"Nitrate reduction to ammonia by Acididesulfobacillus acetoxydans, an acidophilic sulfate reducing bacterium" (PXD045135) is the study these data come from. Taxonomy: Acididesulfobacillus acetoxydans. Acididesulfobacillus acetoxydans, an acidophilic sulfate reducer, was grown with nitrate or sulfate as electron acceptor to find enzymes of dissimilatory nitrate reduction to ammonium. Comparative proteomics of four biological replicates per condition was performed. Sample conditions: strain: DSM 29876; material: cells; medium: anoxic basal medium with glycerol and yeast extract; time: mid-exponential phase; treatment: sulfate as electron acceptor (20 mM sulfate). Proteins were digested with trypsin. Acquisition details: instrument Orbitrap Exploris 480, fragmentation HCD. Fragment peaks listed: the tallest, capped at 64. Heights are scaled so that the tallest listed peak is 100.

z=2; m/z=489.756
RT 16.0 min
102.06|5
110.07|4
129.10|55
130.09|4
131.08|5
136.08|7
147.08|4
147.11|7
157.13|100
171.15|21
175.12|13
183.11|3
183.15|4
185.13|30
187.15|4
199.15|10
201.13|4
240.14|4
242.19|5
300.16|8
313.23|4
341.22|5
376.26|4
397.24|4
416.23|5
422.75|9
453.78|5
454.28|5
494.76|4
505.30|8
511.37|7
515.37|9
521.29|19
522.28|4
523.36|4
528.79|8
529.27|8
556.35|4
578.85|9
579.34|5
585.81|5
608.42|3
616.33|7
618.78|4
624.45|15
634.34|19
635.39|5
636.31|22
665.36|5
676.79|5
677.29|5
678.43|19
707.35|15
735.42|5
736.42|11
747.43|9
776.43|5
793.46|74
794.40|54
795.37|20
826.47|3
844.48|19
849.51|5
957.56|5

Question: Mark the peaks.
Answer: y1 175.12 | y4 521.29 | y5 636.31 | y6 707.35 | b2 185.13 | a2 157.13

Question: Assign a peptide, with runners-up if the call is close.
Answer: ALSADFQAR (prob. 99%)
Probable second peptide in the scan: VVIKALPLEEKTK/3 at m/z 489.98, with y1 147.11 | b2 199.15 | y3 376.26 | y4 505.30 | b5 511.37 | b6 624.45 | y5 634.34 | y6 747.43 | y7 844.48 | y8 957.56